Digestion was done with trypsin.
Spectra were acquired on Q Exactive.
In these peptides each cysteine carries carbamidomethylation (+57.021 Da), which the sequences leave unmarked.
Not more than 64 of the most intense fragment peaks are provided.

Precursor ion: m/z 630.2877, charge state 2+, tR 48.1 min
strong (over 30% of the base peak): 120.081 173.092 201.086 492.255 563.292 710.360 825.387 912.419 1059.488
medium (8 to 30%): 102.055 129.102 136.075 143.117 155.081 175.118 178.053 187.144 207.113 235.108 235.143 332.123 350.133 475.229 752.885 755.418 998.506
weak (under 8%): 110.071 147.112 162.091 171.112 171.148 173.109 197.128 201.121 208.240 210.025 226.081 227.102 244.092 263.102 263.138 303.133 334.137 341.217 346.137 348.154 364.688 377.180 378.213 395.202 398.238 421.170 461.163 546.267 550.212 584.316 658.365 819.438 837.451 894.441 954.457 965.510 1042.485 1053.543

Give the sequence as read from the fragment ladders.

The precursor has m/z 630.2877 and charge 2+, which gives a neutral mass of 1258.561 Da.

The y ions, taken from the C-terminus, build up from water plus a proton (19.018):
y1 175.118: +156.100 = R
y3 395.202: +220.084 = a gap that may be G + Y (this step gives no order)
y4 492.255: +97.053 = P
y5 563.292: +71.037 = A
y6 710.360: +147.068 = F
y7 825.387: +115.027 = D
y8 912.419: +87.032 = S
y9 1059.488: +147.069 = F
Step from the final y ion to the whole peptide (MH+): 200.08 = a gap that may be A + E (this step gives no order)

Start at 1.007 (a proton) and follow the b series from the N-terminus:
b2 201.086: +200.079 = a gap that may be A + E (this step gives no order)
b3 348.154: +147.068 = F
b5 550.212: +202.058 = a gap that may be A + M, or D + S (this step gives no order)

These steps get as far as <200.079>FSDFAP<220.084>R, leaving the gaps open.

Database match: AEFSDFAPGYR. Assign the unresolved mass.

The gap of 200.079 is AE, calculated 200.080.
The gap of 220.084 is GY, calculated 220.085.
Peptide mass: 1258.562 Da (calculated).

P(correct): 99%
Matched peaks:
immonium F 120.08
y4 492.26
b2 201.09
y8 912.42
y6 710.36
a2 173.09
y7 825.39
y5 563.29
y9 1059.49
y4-NH3 475.23
y1 175.12
immonium Y 136.08
int. PG 155.08
int. FSD 350.13
immonium E 102.06
int. FS 235.11
int. FS-CO 207.11
int. FSD-H2O 332.12
b3 348.15
int. SDFA 421.17
y3 395.20
int. DF 263.10
y5-NH3 546.27
b5 550.21
int. DFA 334.14